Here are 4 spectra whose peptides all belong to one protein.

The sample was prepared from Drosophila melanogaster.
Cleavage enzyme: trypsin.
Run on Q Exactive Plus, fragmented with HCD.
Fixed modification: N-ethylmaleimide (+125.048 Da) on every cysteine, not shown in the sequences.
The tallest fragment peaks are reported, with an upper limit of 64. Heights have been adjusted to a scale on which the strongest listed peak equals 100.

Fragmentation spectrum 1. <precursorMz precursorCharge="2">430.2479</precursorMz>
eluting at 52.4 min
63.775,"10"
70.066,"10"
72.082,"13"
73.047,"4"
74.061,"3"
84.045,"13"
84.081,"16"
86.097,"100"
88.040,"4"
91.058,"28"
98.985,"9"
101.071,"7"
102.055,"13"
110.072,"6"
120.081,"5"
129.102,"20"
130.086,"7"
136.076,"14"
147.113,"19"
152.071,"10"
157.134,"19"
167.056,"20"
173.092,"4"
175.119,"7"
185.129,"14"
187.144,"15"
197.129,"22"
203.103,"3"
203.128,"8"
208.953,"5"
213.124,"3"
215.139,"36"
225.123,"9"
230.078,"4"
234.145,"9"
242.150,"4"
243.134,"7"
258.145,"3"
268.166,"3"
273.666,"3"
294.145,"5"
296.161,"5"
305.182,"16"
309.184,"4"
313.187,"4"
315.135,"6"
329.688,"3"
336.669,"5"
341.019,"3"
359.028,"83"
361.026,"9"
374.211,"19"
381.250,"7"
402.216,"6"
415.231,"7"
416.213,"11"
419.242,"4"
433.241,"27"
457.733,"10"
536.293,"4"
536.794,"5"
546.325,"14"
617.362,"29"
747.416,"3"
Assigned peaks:
84.045  immonium E-H2O
84.081  immonium K-NH3
86.097  immonium L/I
101.071  immonium Q
102.055  a1
129.102  y1-H2O
130.086  y1-NH3
147.113  y1
215.139  a2
225.123  b2-H2O
234.145  y2
243.134  b2
273.666  y5++
296.161  b3-H2O
305.182  y3
309.184  y6++
313.187  int(AIQ)
415.231  y4-H2O
416.213  y4-NH3
433.241  y4
546.325  y5
617.362  y6
Interpretation: ELAIQASK [99%]

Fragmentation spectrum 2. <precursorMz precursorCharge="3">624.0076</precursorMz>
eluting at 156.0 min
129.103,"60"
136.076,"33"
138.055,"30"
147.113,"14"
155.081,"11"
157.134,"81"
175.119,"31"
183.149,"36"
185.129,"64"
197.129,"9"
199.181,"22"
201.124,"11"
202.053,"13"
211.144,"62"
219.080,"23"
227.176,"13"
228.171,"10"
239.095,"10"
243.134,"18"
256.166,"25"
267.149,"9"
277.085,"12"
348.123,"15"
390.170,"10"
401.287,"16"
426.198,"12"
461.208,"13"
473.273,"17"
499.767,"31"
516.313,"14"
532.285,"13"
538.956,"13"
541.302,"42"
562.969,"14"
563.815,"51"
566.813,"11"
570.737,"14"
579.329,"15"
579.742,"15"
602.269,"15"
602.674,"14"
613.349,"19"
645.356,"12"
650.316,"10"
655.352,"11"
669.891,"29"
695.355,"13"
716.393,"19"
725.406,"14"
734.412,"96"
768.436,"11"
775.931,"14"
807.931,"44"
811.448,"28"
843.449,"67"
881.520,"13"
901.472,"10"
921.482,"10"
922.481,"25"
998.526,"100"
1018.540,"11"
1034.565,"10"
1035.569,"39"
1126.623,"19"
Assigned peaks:
157.134  a2
175.119  y1
185.129  b2
199.181  int(LL-CO)
219.080  int(AM(+15.99))
227.176  int(LL)
228.171  a3
243.134  int(EL)
256.166  b3
277.085  int(M(+15.99)E)
348.123  int(AM(+15.99)E)
390.170  int(M(+15.99)EL)
401.287  y3
461.208  int(LAM(+15.99)E)
499.767  y9++
516.313  y4
538.956  y14+++
563.815  y10++
602.674  p-CH4SO+++
613.349  y11++
645.356  y5
669.891  y12++
716.393  y6
725.406  y13-H2O++
734.412  y13++
775.931  y14-CH4SO++
807.931  y14++
811.448  y15-CH4SO++
843.449  y15++
901.472  y8
998.526  y9
1126.623  y10
Interpretation: ALAM(+15.99)ELVKPNAAEDLLR [99%]
Another precursor seems to contribute: VRGDINLLICGDPGTAK, 3+, precursor 623.00. Ions: y1 147.113, y5 473.273, b6 655.352, b7 768.436, b8 881.520

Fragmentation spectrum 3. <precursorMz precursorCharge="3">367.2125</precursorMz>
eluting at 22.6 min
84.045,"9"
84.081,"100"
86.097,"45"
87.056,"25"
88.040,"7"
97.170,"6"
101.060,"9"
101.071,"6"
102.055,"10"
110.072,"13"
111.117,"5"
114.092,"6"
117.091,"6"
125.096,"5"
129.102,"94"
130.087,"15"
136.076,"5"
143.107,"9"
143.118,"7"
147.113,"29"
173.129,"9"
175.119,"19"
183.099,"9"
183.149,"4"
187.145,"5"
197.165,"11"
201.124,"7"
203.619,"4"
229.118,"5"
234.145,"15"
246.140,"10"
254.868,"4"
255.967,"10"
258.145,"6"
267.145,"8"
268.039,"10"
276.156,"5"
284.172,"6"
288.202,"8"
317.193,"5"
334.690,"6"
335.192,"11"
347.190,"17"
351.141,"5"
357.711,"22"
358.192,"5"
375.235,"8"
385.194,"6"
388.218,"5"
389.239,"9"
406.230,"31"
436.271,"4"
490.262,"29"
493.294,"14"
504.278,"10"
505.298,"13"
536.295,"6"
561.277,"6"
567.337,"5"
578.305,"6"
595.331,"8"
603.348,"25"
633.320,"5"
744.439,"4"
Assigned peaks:
84.081  immonium K-NH3
86.097  immonium L/I
87.056  a1
129.102  y1-H2O
130.087  y1-NH3
147.113  y1
203.619  y4++
234.145  y2
335.192  y3
385.194  b3
388.218  y4-H2O
406.230  y4
436.271  y8++
493.294  y9++
505.298  y5
567.337  a5
578.305  b5-NH3
595.331  b5
Interpretation: NNRPIVATSK [99%]

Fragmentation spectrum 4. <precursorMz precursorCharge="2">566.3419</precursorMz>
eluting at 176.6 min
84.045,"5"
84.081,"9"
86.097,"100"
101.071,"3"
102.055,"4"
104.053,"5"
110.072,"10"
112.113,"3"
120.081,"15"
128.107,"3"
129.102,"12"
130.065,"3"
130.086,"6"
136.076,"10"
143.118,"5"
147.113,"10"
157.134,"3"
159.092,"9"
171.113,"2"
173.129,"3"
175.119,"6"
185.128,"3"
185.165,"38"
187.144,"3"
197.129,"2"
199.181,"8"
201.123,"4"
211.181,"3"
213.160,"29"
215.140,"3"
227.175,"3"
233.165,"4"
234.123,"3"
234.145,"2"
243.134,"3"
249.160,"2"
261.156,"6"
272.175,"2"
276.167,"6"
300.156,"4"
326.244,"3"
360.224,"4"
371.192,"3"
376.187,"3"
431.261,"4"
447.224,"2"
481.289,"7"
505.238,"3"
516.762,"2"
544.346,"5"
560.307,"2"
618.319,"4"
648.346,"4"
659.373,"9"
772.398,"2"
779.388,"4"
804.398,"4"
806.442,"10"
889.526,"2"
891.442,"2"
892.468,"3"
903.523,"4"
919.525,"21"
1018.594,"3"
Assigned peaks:
84.081  immonium K-NH3
86.097  immonium L/I
120.081  immonium F
129.102  y1-H2O
130.086  y1-NH3
143.118  int(AV-CO)
147.113  y1
157.134  int(IA-CO)
171.113  int(AV)
185.128  int(IA)
185.165  a2
213.160  b2
261.156  y2
300.156  int(DIA)
326.244  b3
360.224  y3
376.187  int(LFD)
431.261  y4
447.224  int(FDIA)
544.346  y5
659.373  y6
806.442  y7
919.525  y8
1018.594  y9
Interpretation: IVLFDIAVNK [99%]

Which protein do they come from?
Uncharacterized protein CG7065 (CG7065, Q7YZA2).

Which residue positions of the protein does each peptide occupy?
ELAIQASK (262-269), IVLFDIAVNK (349-358), NNRPIVATSK (412-421), ALAMELVKPNAAEDLLR (627-643).

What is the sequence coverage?
The covered part amounts to 45 of 1231 residues (4%).